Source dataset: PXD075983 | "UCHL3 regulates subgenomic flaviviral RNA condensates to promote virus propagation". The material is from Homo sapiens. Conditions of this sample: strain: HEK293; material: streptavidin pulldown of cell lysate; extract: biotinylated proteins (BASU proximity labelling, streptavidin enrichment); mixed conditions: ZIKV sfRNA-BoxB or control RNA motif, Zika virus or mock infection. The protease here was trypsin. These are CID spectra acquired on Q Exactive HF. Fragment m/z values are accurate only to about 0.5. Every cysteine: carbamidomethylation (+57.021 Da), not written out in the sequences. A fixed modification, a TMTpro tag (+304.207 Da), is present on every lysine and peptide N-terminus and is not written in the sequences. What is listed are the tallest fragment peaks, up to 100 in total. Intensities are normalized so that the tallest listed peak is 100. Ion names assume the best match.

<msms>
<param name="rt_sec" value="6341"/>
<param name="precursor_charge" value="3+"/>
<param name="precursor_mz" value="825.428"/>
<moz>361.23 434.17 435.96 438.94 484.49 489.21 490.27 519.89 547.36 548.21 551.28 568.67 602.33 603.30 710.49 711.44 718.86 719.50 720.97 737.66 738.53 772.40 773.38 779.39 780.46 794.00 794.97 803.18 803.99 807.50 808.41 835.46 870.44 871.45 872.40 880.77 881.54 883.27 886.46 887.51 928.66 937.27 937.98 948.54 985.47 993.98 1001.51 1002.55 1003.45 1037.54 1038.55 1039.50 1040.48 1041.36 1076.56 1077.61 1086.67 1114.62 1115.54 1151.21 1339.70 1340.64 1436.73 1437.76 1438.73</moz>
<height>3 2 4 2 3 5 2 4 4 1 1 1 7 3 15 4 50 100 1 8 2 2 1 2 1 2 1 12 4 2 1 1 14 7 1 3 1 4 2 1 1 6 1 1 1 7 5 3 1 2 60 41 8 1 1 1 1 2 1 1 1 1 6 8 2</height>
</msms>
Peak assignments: 361.23 -> y3; 489.21 -> y4; 490.27 -> y4 isotope; 547.36 -> b2; 548.21 -> b2 isotope; 602.33 -> y5; 603.30 -> y5 isotope; 710.49 -> b3; 711.44 -> b3 isotope; 718.86 -> y13++; 737.66 -> b10++; 772.40 -> y7; 773.38 -> y7 isotope; 803.18 -> y15++; 870.44 -> b4; 937.27 -> b14++; 993.98 -> b15++; 1001.51 -> y9; 1002.55 -> y9 isotope; 1038.55 -> b6; 1039.50 -> b6 isotope; 1114.62 -> y10; 1115.54 -> y10 isotope; 1339.70 -> y12; 1340.64 -> y12 isotope; 1436.73 -> y13
Leading candidate: EIYCPAPPQIDNGIIQGER
Chance of being right: 99%
Calculated mass: 2473.2596 Da | Cleavages seen: 11 of 18 | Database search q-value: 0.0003 | Residues whose order the peaks leave open: E1-I2, P5-A6, P8-Q9, D11-N12, G13-I14, G17-R19